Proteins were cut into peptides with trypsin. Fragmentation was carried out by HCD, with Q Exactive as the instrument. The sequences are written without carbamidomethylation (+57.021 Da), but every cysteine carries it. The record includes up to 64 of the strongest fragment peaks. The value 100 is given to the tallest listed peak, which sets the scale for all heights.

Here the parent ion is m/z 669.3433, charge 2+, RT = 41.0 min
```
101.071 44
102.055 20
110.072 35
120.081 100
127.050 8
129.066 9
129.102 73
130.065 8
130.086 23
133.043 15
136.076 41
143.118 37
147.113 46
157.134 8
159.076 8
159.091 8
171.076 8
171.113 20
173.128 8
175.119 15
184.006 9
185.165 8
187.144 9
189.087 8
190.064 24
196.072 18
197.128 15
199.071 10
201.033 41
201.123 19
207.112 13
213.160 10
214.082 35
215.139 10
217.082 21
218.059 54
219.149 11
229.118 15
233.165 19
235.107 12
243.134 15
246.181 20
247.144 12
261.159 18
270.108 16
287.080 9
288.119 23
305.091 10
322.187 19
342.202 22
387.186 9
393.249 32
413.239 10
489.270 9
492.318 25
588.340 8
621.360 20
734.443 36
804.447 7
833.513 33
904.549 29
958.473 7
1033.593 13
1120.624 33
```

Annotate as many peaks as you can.
147.113 is y(1) +K | 246.181 is y(2) +V | 393.249 is y(3) +F | 492.318 is y(4) +V | 621.360 is y(5) +E | 734.443 is y(6) +L | 833.513 is y(7) +V | 904.549 is y(8) +A | 1033.593 is y(9) +E | 1120.624 is y(10) +S | 218.059 is b(2) +GC | 305.091 is b(3) +S | 129.102 is y(1)-H2O | 130.086 is y(1)-NH3 | 287.080 is b(3)-H2O | 190.064 is a(2) | 270.108 is internal-SEA-H2O | 288.119 is internal-SEA | 342.202 is internal-VLE | 387.186 is internal-SEAV | 413.239 is internal-EAVL | 489.270 is internal-LEVF | 102.055 is imm(E) | 120.081 is imm(F) | 133.043 is imm(C(cam))

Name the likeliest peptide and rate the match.
GCSEAVLEVFVK
Match confidence: 0.99